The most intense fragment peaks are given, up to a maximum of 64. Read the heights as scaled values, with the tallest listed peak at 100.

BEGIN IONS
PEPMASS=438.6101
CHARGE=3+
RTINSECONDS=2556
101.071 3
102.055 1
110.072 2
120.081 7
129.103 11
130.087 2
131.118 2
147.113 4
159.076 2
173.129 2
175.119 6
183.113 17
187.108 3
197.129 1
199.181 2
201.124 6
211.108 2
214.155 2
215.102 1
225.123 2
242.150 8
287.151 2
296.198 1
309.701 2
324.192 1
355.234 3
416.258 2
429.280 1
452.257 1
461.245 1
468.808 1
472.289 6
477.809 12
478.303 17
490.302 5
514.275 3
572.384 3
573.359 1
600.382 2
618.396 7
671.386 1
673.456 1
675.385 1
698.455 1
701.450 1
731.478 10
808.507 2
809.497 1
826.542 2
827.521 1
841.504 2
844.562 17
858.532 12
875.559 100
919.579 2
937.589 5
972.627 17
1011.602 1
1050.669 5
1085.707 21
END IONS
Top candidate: EVIQLIKTNKK (very high)
Mods: none
Calculated monoisotopic mass: 1312.8078 Da
Intensity explained: 41%
Bond coverage: 7 of 10
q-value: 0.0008
Measured neutral mass: 1312.808 Da
Order taken from the database: E1-V2, T8-K10
Fragment matches:
147.113  y1
490.302  y4
618.396  y5
309.701  y5^2
731.478  y6
844.562  y7
972.627  y8
1085.707  y9
129.103  y1-H2O
130.087  y1-NH3
472.289  y4-H2O
600.382  y5-H2O
477.809  y8-H2O^2
478.303  y8-NH3^2
211.108  b2-H2O
324.192  b3-H2O
102.055  a1
201.124  a2
355.234  IQL internal
101.071  Imm-Q

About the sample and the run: The biological material was derived from Homo sapiens. Recorded for this sample: extract: MHC class I immunoprecipitated peptides. Protease: none. Analysis was carried out on orbitrap.